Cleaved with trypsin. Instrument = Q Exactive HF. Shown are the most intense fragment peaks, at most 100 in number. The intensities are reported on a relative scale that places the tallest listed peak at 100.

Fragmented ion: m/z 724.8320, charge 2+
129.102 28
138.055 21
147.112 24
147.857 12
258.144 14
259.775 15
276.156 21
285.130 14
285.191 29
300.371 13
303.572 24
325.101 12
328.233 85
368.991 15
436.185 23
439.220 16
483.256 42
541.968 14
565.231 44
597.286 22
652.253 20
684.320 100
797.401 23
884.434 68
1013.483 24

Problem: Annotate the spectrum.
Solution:
ion	m/z
y1	147.112
y2	276.156
y3	439.220
y5	597.286
y6	684.320
y7	797.401
y8	884.434
y9	1013.483
b3	285.191
b4	436.185
b5	565.231
b6	652.253
y1-H2O	129.102
y2-H2O	258.144

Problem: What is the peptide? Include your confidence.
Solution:
1. KGVC[+47.9847]ESISGTYEK	0.90

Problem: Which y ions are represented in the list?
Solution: y1, y2, y3, y5, y6, y7, y8 and y9.

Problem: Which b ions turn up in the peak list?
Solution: b3, b4, b5 and b6.

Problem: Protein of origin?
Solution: Protein AMBP (AMBP, P00978), residues 88 to 100; the same sequence is also encoded elsewhere (other genes: 1).

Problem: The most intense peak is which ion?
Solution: Assignment for m/z 684.320: y6, i.e. the last 6 residues (SGTYEK), charge 1+.